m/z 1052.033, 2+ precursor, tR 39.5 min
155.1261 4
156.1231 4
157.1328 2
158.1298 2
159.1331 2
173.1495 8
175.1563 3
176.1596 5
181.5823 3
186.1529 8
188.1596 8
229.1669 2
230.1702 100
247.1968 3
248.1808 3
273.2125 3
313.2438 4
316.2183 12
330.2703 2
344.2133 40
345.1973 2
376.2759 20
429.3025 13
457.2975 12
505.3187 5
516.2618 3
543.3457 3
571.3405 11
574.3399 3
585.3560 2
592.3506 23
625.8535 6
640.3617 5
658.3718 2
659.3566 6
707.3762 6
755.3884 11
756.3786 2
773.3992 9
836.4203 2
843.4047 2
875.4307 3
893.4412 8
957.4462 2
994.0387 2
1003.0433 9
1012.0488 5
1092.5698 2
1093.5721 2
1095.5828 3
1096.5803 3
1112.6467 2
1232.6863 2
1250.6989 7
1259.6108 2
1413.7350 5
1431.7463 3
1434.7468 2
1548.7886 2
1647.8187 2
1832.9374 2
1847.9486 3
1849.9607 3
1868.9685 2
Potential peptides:
1) [TMT6plex]-NINS[Phospho]DK[TMT6plex]GEDSEK[TMT6plex] | almost certain
Chemical formula: C76[13C]12H147N19[15N]3O34P
Monoisotopic mass: 2102.0501 Da
Cleavages seen: 10 of 11
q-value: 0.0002
Species: Plasmodium falciparum
Fragment assignments: y1 +K[TMT6plex] at 376.2759, y2 +E at 505.3187, y3 +S at 592.3506, y4 +D at 707.3762, y5 +E at 836.4203, y6 +G at 893.4412, y7 +K[TMT6plex] at 1250.6989, y7++ at 625.8535, b1 +[TMT6plex]-N at 344.2133, b2 +I at 457.2975, b3 +N at 571.3405, y3-H2O at 574.3399, y6-H2O at 875.4307, y7-H2O at 1232.6863, y9-H3PO4 at 1434.7468, y10-H3PO4 at 1548.7886, b4-H3PO4 at 640.3617, b5-H3PO4 at 755.3884, b6-H3PO4 at 1112.6467, b9-H3PO4 at 1413.7350, a1 at 316.2183, a2 at 429.3025, a3 at 543.3457, precursor-H3PO4++ at 1003.0433, int DK[TMT6plex]GE at 659.3566, tag ion at 230.1702

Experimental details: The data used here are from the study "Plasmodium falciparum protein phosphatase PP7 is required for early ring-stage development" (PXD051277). Derived from Plasmodium falciparum 3D7. Recorded for this sample: strain: 3D7 DiCre PP7-HA:loxP; material: schizonts (saponin-lysed parasite pellet); medium: RPMI 1640 with Albumax II in human erythrocytes; extract: SMOAC phosphopeptide enrichment, basic reversed-phase fractionation; tmt channels: vehicle (DMSO) vs rapamycin-induced PP7 disruption, 5 each; fraction: fraction 4. The peptides come from proteins digested with trypsin. The fragmentation method was HCD, and the measurements were made on Orbitrap Eclipse.